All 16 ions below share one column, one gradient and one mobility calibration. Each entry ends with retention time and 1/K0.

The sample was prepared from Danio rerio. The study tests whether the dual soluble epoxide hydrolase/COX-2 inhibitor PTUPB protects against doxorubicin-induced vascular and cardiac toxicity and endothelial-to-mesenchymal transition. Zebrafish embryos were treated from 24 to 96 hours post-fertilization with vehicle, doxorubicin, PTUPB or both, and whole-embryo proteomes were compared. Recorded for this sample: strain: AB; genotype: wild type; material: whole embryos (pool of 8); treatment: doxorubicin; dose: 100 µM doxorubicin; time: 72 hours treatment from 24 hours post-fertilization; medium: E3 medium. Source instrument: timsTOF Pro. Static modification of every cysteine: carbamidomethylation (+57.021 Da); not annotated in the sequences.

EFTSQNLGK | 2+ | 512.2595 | 25.0 min | 0.818
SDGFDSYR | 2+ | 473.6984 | 25.1 min | 0.787
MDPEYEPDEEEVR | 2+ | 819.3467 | 55.6 min | 0.995
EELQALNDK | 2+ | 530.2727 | 26.5 min | 0.841
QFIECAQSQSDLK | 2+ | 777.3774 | 57.4 min | 1.017
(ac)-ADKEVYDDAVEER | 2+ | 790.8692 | 55.5 min | 1.002
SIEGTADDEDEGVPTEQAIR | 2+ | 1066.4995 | 55.6 min | 1.136
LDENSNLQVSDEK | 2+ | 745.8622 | 53.5 min | 0.983
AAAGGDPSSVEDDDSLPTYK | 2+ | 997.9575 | 55.2 min | 1.103
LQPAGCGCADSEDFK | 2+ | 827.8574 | 55.5 min | 1.019
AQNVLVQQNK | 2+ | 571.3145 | 23.2 min | 0.879
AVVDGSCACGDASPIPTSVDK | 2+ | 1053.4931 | 55.7 min | 1.151
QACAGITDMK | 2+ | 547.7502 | 25.4 min | 0.855
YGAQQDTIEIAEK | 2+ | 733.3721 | 57.2 min | 0.951
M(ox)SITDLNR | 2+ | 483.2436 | 55.9 min | 0.781
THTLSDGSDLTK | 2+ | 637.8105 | 23.2 min | 0.904